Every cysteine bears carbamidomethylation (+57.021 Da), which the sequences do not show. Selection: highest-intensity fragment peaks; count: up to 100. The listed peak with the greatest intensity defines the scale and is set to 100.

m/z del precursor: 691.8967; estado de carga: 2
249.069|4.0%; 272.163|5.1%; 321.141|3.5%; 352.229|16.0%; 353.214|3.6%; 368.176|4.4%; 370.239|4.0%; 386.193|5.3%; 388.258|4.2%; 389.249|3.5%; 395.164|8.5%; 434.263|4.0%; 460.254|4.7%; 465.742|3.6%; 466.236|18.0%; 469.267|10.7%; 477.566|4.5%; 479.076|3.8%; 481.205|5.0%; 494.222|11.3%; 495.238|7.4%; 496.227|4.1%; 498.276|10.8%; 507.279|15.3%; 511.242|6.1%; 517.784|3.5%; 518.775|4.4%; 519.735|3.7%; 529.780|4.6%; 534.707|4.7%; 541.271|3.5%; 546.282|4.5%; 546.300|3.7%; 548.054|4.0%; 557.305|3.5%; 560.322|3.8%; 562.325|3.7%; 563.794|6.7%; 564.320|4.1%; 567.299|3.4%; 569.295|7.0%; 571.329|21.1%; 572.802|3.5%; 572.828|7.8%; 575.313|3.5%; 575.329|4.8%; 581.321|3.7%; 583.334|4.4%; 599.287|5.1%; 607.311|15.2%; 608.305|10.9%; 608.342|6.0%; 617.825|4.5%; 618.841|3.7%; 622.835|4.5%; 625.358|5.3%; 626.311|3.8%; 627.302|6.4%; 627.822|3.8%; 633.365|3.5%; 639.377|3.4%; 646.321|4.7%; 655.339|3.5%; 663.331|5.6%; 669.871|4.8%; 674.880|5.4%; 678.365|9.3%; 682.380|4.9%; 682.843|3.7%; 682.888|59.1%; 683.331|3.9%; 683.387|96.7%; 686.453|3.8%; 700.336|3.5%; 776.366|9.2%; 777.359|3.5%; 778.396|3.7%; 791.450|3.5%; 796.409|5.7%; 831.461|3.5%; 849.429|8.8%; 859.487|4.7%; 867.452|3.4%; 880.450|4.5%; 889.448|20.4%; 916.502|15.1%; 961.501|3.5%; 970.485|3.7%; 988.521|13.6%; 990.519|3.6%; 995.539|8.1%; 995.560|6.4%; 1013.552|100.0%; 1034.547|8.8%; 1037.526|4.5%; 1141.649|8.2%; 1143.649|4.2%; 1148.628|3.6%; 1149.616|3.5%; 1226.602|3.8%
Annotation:
388.258,y4+
859.487,y9+
916.502,y10+ +G
1013.552,y11+ +P
507.279,y11++
1141.649,y12+ +K
571.329,y12++
370.239,b3+ +QLK
682.380,b7+
995.560,b10+ +ALE
498.276,b10++
583.334,b12++ +GI
618.841,b13++ +A
562.325,y12-H2O++
352.229,b3-H2O+
353.214,b3-NH3+
564.320,b6-NH3+
1034.547,b11-H2O+
517.784,b11-H2O++
1148.628,b12-NH3+
682.888,precursor-H2O++
683.387,precursor-NH3++
Candidates:
- QLKPGGTALEGIAK [near certain]
Modifications: none
Monoisotopic mass: 1381.7929 Da
Precursor mass error: -10.2 ppm
Intensity explained: 48%
Residues the ladder does not order: Q1-L2, G6-T7, A8-E10, G11-I12

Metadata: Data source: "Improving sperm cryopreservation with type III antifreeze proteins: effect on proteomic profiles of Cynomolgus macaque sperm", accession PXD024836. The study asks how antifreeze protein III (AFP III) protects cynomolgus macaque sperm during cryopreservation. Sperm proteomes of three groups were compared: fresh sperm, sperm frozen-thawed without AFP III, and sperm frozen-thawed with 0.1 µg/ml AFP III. Sample conditions: organism: Macaca fascicularis; material: sperm. The digest was prepared with trypsin. Acquired on timsTOF Pro.